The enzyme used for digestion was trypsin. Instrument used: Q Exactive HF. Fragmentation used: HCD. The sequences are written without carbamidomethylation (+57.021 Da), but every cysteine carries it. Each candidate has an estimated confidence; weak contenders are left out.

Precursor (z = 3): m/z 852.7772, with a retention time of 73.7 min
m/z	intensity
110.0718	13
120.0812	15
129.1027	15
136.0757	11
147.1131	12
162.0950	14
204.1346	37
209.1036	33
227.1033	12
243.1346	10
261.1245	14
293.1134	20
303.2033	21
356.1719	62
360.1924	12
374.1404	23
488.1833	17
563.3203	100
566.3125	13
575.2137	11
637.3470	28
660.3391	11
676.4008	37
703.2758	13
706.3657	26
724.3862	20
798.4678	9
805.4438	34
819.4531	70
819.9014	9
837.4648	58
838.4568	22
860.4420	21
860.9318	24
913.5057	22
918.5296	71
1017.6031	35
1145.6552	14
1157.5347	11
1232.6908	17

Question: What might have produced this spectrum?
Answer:
#1 AHFPLASIPEM(+15.99)NSQVLELPYVGK, 0.99

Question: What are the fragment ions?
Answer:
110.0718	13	imm H
120.0812	15	imm F
129.1027	15	y1-18
136.0757	11	imm Y
147.1131	12	y1
162.0950	14	?
204.1346	37	y2
209.1036	33	b2
227.1033	12	internal PE
243.1346	10	internal LE
261.1245	14	internal PY
293.1134	20	?
303.2033	21	y3
356.1719	62	b3
360.1924	12	internal PYV
374.1404	23	internal PEM(+15.99)
488.1833	17	internal PEM(+15.99)N
563.3203	100	y5
566.3125	13	b5
575.2137	11	internal PEM(+15.99)NS
637.3470	28	b6
660.3391	11	?
676.4008	37	y6
703.2758	13	internal PEM(+15.99)NSQ
706.3657	26	b7-18
724.3862	20	b7
798.4678	9	?
805.4438	34	y7
819.4531	70	b8-18
819.9014	9	b15^2
837.4648	58	b8
838.4568	22	?
860.4420	21	y15^2
860.9318	24	?
913.5057	22	?
918.5296	71	y8
1017.6031	35	y9
1145.6552	14	y10
1157.5347	11	?
1232.6908	17	y11

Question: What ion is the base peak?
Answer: That's y5 at m/z 563.3203, in other words the last 5 residues (PYVGK), charge 1+.

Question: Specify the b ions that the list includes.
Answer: b2, b3, b5, b6, b7, b8 and b15.

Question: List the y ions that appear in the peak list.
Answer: y1, y2, y3, y5, y6, y7, y8, y9, y10, y11 and y15.

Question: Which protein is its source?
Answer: Serpin B6 (serpinb14, E7EXC4), residues 260 to 282.